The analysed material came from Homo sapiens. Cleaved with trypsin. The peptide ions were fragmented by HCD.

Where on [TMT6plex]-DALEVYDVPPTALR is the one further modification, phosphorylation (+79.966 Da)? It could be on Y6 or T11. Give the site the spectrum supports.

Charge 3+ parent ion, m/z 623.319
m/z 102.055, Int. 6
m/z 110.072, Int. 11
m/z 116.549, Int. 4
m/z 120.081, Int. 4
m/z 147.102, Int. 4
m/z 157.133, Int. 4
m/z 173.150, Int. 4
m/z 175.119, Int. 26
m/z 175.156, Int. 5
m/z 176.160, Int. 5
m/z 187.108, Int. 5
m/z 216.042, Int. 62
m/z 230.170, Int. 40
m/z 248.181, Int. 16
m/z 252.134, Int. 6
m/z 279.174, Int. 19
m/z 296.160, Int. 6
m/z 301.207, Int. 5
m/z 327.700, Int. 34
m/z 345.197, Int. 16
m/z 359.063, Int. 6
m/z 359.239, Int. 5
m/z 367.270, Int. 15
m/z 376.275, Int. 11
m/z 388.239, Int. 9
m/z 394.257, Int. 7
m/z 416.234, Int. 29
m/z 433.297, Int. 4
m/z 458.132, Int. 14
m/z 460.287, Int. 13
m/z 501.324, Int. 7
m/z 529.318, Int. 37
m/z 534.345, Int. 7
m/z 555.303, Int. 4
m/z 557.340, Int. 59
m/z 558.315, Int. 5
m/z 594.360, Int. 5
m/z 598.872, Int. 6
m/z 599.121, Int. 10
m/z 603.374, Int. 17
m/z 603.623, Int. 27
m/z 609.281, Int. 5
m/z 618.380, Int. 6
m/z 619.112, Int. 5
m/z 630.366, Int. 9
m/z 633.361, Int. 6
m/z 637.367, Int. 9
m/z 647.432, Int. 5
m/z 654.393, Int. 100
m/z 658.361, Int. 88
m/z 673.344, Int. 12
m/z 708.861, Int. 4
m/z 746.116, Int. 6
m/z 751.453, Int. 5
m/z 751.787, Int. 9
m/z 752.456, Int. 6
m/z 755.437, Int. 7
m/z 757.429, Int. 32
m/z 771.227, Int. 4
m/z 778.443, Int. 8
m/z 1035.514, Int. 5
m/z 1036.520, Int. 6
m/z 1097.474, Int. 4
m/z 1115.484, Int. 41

The position is Y6, as in [TMT6plex]-DALEVY[Phospho]DVPPTALR. y5 at 557.340, y6 at 654.393 and b7 at 1115.484: consistent with Y6, not with T11.

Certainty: almost certain, 99%
Explained peaks: 654.393 [y6]; 658.361 [b4]; 216.042 [Y(ph) immonium]; 557.340 [y5]; 1115.484 [b7]; 230.170 [intact tag]; 529.318 [b3]; 327.700 [y6++]; 757.429 [b5]; 416.234 [b2]; 175.119 [y1]; 279.174 [y5++]; 345.197 [b1]; 458.132 [internal VY[Phospho]D]; 460.287 [y4]; 388.239 [a2]; 630.366 [a4]; 637.367 [y6-NH3]; 501.324 [a3]; 359.063 [internal Y[Phospho]D]; 102.055 [E immonium]; 296.160 [internal PPT]; 359.239 [y3]; 1097.474 [b7-H2O]
Apparently also in the isolation window: [TMT6plex]-QLFHPEQLITGK[TMT6plex] (3+, m/z 623.71): 376.275 [y1]; 433.297 [y2]; 534.345 [y3]; 618.380 [b3]; 647.432 [y4]; 755.437 [b4]